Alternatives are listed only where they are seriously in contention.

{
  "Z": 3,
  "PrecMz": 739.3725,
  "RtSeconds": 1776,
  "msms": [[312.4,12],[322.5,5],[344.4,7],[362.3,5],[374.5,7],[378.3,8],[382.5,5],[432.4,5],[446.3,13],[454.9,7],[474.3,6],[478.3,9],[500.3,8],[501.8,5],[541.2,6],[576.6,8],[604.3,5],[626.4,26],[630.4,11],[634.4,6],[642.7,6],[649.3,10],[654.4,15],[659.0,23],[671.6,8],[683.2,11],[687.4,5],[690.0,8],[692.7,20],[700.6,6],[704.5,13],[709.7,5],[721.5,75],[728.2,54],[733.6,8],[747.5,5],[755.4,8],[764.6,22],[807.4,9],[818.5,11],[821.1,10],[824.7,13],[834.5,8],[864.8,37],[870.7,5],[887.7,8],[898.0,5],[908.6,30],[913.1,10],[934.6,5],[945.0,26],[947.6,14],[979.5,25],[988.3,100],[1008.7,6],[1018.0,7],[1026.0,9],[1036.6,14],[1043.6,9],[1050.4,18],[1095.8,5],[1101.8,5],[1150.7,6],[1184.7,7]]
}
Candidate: QISC[Carbamidomethyl]SLYLTNKTDNNVAFK
How sure: confident
Modified residues: carbamidomethylation on C4 | Chemical formula: C96H154N26O32S | Theoretical neutral mass: 2215.0943 Da | Mass error: +0.6 ppm | Explained intensity: 41% | Cleavages seen: 12 of 18 | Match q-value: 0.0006 | Measured neutral mass: 2215.096 Da | Order not fixed by the main ion series: Q1-I2, N14-K19
Peaks accounted for: 692.7 [y6]; 807.4 [y7]; 908.6 [y8]; 454.9 [y8(2+)]; 1036.6 [y9]; 1150.7 [y10]; 626.4 [y11(2+)]; 683.2 [y12(2+)]; 764.6 [y13(2+)]; 821.1 [y14(2+)]; 864.8 [y15(2+)]; 630.4 [y16(3+)]; 988.3 [y17(2+)]; 446.3 [y4-18]; 671.6 [b6-18]; 834.5 [b7-18]; 947.6 [b8-18]; 733.6 [parent-18(3+)]

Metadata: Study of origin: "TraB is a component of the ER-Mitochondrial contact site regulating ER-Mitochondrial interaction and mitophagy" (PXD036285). Sample source (organism): Arabidopsis thaliana. Arabidopsis PSB-D cell culture expressing VAP27-1-GSrhino; tandem affinity purification with digitonin or Triton X-100, trypsin digestion, LC-MS/MS on LTQ Orbitrap Velos, label-free. The sample: material: cell suspension culture; strain: PSB-D. Proteins were proteolysed with trypsin. Spectrometer: LTQ Orbitrap Velos. MS2 resolution: low (0.5 m/z tolerance).